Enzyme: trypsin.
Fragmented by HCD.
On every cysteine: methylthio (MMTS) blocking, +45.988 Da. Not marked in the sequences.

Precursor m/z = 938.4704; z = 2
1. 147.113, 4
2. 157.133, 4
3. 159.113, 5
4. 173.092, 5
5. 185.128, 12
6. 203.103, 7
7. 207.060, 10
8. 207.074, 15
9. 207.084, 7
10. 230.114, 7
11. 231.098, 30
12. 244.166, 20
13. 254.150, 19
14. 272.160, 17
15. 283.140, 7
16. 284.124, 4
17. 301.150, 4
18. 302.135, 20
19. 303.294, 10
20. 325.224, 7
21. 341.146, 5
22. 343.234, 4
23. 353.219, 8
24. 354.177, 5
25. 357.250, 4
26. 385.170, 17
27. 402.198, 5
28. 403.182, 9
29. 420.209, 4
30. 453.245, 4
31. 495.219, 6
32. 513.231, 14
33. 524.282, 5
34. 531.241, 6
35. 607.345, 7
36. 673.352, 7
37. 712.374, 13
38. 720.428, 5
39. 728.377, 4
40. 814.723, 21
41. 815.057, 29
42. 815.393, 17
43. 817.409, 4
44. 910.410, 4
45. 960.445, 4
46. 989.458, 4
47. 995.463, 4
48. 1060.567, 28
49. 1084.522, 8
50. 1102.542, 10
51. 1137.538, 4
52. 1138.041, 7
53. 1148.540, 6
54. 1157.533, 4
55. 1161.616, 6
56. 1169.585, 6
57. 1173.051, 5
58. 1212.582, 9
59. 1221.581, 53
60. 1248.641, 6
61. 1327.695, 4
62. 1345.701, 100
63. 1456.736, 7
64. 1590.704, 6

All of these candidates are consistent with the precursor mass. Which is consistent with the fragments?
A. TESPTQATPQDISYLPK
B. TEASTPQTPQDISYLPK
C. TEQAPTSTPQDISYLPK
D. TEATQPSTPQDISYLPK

D

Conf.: 99%
Explained peaks: 147.113 [y1]; 173.092 [internal AT]; 203.103 [a2]; 230.114 [internal TQ]; 231.098 [b2]; 244.166 [y2]; 283.140 [internal ATQ-H2O]; 284.124 [b3-H2O]; 301.150 [internal ATQ]; 302.135 [b3]; 341.146 [internal PQD]; 357.250 [y3]; 385.170 [b4-H2O]; 403.182 [b4]; 513.231 [b5-H2O]; 531.241 [b5]; 607.345 [y5]; 673.352 [y12 2+]; 720.428 [y6]; 728.377 [y13-H2O 2+]; 1060.567 [y9]; 1161.616 [y10]; 1248.641 [y11]; 1327.695 [y12-H2O]; 1345.701 [y12]; 1456.736 [y13-NH3]